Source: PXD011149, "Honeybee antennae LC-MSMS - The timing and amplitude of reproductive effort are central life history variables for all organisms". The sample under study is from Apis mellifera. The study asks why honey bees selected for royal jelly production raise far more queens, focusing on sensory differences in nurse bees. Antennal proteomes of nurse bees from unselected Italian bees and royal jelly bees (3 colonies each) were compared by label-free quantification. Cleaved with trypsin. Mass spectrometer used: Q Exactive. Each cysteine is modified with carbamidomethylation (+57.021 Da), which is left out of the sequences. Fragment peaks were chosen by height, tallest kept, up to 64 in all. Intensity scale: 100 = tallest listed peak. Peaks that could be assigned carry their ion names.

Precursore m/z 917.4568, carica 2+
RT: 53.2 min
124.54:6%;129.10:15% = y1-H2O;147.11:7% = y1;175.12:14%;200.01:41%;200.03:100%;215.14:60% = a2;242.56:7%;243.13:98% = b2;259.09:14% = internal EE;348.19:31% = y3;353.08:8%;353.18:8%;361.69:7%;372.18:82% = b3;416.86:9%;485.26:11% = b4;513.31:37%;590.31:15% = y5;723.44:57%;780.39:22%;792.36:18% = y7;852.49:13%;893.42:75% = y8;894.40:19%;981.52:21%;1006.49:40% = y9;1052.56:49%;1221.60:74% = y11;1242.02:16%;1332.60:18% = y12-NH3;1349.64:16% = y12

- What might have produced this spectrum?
  1. LEELQSQITSDLESNK | 0.99

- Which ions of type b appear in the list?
  b2, b3 and b4.